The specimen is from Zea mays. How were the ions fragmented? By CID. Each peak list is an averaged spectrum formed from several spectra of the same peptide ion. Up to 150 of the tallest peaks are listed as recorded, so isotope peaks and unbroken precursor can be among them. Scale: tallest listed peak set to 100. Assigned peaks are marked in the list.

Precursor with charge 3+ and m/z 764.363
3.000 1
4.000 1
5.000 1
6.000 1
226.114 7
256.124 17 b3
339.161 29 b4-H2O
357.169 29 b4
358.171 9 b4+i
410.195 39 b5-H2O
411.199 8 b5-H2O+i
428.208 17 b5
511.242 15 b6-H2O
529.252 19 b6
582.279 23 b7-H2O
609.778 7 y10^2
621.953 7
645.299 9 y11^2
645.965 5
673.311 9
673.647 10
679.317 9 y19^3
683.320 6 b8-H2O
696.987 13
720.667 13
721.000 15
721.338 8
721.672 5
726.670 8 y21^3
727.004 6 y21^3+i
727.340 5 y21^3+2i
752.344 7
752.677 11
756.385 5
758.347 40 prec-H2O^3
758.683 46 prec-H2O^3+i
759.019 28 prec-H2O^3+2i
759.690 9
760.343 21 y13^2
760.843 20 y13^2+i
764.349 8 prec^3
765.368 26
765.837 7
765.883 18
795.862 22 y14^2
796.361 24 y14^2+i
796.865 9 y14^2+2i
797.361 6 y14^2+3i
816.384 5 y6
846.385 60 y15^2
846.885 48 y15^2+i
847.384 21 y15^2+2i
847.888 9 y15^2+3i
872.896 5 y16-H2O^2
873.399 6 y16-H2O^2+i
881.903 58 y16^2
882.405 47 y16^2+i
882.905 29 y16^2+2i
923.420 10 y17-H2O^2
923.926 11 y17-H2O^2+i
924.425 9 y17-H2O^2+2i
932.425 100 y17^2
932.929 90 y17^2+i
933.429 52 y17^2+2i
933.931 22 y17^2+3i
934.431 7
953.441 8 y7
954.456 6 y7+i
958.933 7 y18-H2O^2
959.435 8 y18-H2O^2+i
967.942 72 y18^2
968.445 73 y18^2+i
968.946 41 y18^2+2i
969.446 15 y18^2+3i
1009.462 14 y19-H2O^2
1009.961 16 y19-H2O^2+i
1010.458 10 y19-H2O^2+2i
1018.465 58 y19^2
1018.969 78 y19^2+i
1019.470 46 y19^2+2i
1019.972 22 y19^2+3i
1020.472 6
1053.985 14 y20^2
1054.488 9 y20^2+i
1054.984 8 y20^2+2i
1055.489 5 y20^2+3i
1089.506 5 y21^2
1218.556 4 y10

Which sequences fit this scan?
{"(ac)-AAATATATATEAAGHHQEQQQR": "99%"}